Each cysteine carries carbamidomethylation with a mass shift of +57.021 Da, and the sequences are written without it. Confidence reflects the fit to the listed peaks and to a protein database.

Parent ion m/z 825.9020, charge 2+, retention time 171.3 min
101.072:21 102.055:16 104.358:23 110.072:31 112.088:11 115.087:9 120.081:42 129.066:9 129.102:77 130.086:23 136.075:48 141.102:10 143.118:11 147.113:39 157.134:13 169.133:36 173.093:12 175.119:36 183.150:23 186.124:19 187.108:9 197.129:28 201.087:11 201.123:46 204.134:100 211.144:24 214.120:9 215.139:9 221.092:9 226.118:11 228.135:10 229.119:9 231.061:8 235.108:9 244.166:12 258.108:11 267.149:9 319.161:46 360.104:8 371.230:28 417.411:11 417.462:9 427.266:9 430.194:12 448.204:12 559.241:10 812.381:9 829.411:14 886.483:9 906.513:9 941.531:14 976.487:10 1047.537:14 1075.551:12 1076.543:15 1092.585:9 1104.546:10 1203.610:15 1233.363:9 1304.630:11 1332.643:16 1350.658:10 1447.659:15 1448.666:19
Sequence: DLDTLRDFVQEN(+0.98)GK (99%)
Elemental formula: C70H111N19O27
Theoretical neutral mass: 1649.7897 Da
Backbone bonds with an ion: 8 of 13
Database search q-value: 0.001
Protein match: Small ribosomal subunit protein bS18 (rpsR, Q7WL33)
Position in protein: 40-53
Taxon: Bordetella bronchiseptica
Measured neutral mass: 1649.789 Da
Peak identities:
m/z 147.113: y1
m/z 204.134: y2
m/z 319.161: y3
m/z 448.204: y4
m/z 229.119: b2
m/z 829.411: b7
m/z 976.487: b8
m/z 1075.551: b9
m/z 1203.610: b10
m/z 1332.643: b11
m/z 1447.659: b12
m/z 129.102: y1-H2O
m/z 130.086: y1-NH3
m/z 186.124: y2-H2O
m/z 187.108: y2-NH3
m/z 430.194: y4-H2O
m/z 559.241: y5-NH3
m/z 812.381: b7-NH3
m/z 201.123: a2
m/z 101.072: immonium Q
m/z 102.055: immonium E
m/z 112.088: immonium R-NH3
m/z 120.081: immonium F
m/z 1448.666: b12 isotope

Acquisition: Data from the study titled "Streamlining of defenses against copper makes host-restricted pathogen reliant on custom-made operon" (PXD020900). This one is from Bordetella bronchiseptica. Proteolysis was carried out with trypsin. Instrument = Q Exactive.